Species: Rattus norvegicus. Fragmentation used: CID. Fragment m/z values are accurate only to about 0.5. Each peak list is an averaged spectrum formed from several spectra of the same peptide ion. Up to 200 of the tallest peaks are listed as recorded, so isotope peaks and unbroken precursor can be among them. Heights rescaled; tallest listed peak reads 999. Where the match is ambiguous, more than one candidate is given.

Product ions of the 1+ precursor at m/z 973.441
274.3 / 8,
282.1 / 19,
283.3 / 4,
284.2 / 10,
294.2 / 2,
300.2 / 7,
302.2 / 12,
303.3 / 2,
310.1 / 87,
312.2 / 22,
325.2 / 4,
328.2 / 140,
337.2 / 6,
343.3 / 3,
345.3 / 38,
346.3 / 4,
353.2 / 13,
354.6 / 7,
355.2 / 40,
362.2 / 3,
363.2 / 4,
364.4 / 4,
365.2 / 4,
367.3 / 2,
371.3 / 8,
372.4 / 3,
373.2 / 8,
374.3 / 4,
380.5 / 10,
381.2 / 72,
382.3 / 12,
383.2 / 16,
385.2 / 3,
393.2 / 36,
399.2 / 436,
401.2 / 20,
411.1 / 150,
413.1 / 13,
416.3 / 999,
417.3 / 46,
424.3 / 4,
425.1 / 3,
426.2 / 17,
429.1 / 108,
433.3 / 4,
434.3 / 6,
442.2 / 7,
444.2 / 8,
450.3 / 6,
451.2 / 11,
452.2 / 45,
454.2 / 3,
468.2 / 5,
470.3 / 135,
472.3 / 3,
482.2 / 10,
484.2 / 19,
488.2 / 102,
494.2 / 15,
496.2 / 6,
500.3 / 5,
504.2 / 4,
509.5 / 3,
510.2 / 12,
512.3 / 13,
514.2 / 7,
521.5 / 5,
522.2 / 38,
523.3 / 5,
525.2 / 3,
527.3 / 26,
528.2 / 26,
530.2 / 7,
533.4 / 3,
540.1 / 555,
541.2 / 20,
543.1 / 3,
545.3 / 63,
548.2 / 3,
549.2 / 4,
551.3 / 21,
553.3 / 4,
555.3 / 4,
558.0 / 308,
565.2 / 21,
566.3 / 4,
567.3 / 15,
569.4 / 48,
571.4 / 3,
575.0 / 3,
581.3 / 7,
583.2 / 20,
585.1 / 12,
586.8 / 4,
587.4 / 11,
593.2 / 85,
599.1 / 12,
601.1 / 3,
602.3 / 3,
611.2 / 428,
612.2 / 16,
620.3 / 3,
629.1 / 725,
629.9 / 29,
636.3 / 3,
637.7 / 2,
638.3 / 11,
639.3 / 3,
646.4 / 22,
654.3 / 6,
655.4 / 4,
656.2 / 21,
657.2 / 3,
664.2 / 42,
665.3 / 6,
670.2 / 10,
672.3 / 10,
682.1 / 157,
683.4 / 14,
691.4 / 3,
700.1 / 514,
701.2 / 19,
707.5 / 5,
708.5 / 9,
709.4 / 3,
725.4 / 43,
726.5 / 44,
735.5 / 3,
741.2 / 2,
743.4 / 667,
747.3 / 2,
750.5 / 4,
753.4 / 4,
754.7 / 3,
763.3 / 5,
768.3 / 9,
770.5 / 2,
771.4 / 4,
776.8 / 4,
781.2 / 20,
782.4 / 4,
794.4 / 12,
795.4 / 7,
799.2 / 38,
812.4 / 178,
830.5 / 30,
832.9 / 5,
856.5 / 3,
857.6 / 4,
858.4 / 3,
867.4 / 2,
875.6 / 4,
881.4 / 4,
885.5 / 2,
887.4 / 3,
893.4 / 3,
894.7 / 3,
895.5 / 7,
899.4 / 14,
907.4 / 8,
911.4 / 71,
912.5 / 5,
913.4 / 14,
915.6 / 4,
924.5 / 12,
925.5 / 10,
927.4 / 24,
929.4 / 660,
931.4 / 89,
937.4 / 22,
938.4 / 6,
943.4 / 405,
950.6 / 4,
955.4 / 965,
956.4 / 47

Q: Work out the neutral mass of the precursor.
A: Taking the proton mass 1.00728 off the m/z and then multiplying by 1 gives 972.434 Da.

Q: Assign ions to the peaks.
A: 416.3: y4 | 955.4: precursor-H2O | 629.1: b6 | 743.4: y7 | 540.1: b5-H2O | 700.1: b7 | 399.2: y4-NH3 | 611.2: b6-H2O | 558.0: b5 | 812.4: y8-H2O | 682.1: b7-H2O | 411.1: b4-H2O | 328.2: b3 or y3-NH3 | 429.1: b4 | 417.3: y4 isotope | 629.9: b6 isotope | 541.2: b5-H2O isotope | 701.2: b7 isotope | 612.2: b6-H2O isotope

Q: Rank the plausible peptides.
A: C(pyrocam)SPTEAAVR - very high